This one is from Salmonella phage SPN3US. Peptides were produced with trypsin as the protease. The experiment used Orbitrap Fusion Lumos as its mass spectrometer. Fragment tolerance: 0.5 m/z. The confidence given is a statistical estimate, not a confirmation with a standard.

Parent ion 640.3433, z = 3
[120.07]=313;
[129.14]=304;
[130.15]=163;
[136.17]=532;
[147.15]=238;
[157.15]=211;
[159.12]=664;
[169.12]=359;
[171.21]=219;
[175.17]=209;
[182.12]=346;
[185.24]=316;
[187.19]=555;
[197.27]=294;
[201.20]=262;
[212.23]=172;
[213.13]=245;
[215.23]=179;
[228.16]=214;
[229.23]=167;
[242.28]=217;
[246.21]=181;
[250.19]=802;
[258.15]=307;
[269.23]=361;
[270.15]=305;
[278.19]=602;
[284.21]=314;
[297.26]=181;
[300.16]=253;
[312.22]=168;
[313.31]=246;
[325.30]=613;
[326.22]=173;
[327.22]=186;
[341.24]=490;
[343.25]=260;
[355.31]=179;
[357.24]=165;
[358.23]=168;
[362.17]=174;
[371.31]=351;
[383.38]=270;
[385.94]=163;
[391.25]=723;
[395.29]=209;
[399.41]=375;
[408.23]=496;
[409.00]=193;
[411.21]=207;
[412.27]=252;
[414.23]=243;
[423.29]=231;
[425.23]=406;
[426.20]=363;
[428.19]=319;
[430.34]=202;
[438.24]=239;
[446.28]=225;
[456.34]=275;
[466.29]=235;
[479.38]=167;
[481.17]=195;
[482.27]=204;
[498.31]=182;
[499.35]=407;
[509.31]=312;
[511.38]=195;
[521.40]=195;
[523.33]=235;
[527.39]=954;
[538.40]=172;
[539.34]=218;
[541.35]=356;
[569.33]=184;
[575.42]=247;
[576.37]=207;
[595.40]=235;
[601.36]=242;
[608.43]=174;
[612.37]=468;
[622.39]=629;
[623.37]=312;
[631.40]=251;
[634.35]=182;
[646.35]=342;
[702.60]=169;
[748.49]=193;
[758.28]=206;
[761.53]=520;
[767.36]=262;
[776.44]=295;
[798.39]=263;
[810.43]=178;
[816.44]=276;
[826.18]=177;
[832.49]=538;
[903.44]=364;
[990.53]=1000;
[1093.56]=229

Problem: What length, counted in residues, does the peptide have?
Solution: 18 residues.

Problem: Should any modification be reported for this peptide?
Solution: None to report.

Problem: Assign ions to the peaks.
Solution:
147.15: y1 +K
246.21: y2 +V
446.28: y4 +TV
575.42: y5 +E
646.35: y6 +A
761.53: y7 +D
832.49: y8 +A
990.53: y10 +SA
278.19: b2 +NY
391.25: b3 +L
816.44: b7
129.14: y1-H2O
569.33: b5-H2O
250.19: a2
903.44: y9 or y17^2+
136.17: Y immonium

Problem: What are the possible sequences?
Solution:
* NYLPVQTISAADAETVVK	99%

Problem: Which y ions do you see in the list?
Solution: y1, y2, y4, y5, y6, y7, y8 and y10.

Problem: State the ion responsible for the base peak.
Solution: The annotation at m/z 990.53 is y10, which stands for the last 10 residues (SAADAETVVK), charge 1+.

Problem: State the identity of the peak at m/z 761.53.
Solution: The m/z 761.53 peak is y7, meaning the last 7 residues (DAETVVK), charge 1+.